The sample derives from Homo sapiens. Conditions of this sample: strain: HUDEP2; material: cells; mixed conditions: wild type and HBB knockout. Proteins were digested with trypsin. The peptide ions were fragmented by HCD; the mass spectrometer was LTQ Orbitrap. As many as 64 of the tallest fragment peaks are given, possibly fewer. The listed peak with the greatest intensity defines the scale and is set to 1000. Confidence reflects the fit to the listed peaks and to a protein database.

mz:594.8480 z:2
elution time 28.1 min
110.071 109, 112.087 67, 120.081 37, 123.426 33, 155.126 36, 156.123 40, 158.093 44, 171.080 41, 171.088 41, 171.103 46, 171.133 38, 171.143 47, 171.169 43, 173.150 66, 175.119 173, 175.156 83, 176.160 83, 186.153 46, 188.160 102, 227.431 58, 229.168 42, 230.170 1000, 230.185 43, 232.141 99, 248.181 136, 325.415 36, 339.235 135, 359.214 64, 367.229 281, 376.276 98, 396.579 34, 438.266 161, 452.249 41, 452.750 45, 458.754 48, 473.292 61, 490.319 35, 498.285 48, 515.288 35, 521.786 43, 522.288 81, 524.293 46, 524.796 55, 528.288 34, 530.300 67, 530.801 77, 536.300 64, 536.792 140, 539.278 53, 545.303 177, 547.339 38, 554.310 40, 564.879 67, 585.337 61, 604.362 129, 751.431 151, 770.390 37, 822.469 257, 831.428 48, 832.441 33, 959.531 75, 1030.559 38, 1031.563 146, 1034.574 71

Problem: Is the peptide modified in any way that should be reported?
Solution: Yes - a TMT 6/10/11-plex tag on the N-terminus and a TMT 6/10/11-plex tag on K7.

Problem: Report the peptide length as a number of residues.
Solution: 7 amino acid residues.

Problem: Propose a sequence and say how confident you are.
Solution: [TMT6plex]-HAFGGNK[TMT6plex] (prob. 99%)

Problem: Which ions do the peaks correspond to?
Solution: cleaved tag = 230.170, b(1) = 367.229, y(6) = 822.469, b(2) = 438.266, y(5) = 751.431, a(1) = 339.235, y(4) = 604.362, Imm-H = 110.071, y(1) = 376.276, y(2)-NH3 = 473.292, b(3) = 585.337, y(3) = 547.339, Imm-F = 120.081, y(2) = 490.319

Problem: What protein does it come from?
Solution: ATP-dependent RNA helicase DHX8 (DHX8, Q14562), residues 541 to 547.

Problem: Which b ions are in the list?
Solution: b1, b2 and b3.

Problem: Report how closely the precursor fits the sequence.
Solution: theoretical_mz=594.8481; error=-0.2 ppm.

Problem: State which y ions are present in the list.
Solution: y1, y2, y3, y4, y5 and y6.